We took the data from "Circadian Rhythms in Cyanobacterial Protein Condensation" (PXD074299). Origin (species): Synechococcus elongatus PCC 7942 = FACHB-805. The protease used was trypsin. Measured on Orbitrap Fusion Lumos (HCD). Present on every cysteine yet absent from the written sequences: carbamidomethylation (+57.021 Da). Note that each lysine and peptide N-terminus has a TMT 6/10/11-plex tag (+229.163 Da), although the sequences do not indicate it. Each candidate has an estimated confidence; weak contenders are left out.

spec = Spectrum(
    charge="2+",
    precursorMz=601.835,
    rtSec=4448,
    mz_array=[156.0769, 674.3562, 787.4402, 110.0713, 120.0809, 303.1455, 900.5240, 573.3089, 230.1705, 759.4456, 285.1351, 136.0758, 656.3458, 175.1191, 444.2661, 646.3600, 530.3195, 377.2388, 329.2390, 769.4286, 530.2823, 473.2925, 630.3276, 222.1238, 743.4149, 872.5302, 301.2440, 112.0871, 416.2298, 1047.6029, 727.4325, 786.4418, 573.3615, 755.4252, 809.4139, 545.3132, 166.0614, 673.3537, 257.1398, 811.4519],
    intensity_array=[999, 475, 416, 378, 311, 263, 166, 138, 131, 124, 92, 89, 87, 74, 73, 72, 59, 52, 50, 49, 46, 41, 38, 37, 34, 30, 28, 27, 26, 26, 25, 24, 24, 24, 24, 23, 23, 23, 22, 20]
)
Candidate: VDETIIFH
Conf.: very strong
Modified residues: only the fixed ones
Molecular formula: C53[13C]4H88N11[15N]O16
Calculated mass: 1201.6546 Da
Matched intensity: 85%
Bond coverage: 7 of 7
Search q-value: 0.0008
Order not fixed by the main ion series: none
Annotation:
110.07	immonium H
120.08	immonium F
156.08	y1
230.17	intact tag
285.14	y2-H2O
301.24	a1
303.15	y2
329.24	b1
416.23	y3
444.27	b2
545.31	a3
573.31	b3
646.36	a4
656.35	b4-H2O
674.36	b4
759.45	a5
769.43	b5-H2O
787.44	b5
872.53	a6
900.52	b6
1047.60	b7